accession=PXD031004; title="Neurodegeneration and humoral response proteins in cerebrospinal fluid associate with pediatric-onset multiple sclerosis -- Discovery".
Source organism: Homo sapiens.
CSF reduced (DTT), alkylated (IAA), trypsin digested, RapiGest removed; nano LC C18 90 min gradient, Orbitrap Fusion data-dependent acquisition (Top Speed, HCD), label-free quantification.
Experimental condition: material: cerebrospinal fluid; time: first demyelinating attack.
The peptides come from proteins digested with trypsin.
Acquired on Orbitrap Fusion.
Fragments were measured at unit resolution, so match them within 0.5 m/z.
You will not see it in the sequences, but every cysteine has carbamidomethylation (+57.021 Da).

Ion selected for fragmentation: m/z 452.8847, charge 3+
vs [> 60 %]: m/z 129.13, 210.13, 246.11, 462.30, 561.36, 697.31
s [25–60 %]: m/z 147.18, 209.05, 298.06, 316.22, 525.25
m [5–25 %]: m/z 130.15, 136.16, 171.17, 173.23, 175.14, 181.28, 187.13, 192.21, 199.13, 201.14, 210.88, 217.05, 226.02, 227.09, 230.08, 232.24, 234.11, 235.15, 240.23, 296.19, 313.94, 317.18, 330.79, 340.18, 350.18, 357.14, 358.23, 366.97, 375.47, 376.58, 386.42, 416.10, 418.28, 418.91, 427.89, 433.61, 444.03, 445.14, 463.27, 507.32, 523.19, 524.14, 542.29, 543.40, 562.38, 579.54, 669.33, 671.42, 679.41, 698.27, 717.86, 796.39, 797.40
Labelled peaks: y1-H2O (129.13) | y1 (147.18) | b2 (209.05) | y2 (246.11) | b3 (296.19) | y4 (462.30) | y4 isotope (463.27) | b6 (525.25) | y5 (561.36) | y5 isotope (562.38) | b8 (697.31) | b8 isotope (698.27) | b9 (796.39) | b9 isotope (797.40)
Call: AHSDGGDGVVSQ[Deamidated]VK (0.98)
Modified residues: deamidation on Q12; Mass error: +0.4 ppm; Share of listed intensity explained: 44%; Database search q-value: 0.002; Protein match: Contactin-1 (CNTN1, Q12860); Neutral mass: 1355.632 Da; Stretches of unproven order: A1-H2, D4-G6, D7-G8, S11-Q12